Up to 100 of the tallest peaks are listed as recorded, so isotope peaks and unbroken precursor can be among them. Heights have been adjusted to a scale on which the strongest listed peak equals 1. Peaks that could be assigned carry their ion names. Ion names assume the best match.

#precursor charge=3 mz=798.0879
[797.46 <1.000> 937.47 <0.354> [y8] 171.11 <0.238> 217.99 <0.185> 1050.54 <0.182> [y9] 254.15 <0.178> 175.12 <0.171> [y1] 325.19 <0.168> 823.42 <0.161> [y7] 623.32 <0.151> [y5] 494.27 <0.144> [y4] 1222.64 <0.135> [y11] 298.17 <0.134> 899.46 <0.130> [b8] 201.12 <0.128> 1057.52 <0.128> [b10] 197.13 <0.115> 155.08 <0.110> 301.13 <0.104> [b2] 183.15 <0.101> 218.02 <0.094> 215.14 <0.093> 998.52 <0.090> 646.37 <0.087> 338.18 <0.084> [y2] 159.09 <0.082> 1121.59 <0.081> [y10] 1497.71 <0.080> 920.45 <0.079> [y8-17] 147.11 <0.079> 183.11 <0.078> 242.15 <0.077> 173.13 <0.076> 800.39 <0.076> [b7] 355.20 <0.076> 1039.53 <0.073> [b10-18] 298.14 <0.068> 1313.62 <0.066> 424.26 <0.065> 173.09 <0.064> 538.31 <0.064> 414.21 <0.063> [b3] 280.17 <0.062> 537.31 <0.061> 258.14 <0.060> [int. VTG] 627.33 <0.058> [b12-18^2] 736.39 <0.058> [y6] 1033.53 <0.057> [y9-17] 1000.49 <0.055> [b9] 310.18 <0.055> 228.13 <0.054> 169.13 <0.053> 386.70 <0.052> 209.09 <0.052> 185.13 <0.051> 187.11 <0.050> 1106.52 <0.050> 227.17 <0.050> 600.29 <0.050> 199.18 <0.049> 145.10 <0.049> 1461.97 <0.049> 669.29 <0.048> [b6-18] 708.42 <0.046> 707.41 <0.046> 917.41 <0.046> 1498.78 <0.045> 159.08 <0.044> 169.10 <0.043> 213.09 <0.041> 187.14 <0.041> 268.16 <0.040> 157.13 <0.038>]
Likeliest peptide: YHLADSLVTGITALNSIEGVYR (0.99)
Elemental formula: C107H170N28O34
Calculated mass: 2391.2434 Da
Precursor mass error: -0.6 ppm
Share of listed intensity explained: 34%
Cleavages seen: 16 of 21
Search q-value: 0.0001
From protein: Anaphase-promoting complex subunit 5 (ANAPC5, Q9UJX4)
Organism: Homo sapiens
Neutral mass: 2391.242 Da
Order taken from the database: Y1-H2, A4-L7, G19-V20

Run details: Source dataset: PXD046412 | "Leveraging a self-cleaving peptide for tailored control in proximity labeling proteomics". The sample analysed here came from Homo sapiens. The sample: material: cells; extract: streptavidin pull-down of biotinylated proteins. The digest was prepared with trypsin. The instrument was Q Exactive HF. Fragment m/z values are singly charged equivalents where a charge could be assigned, and as recorded otherwise.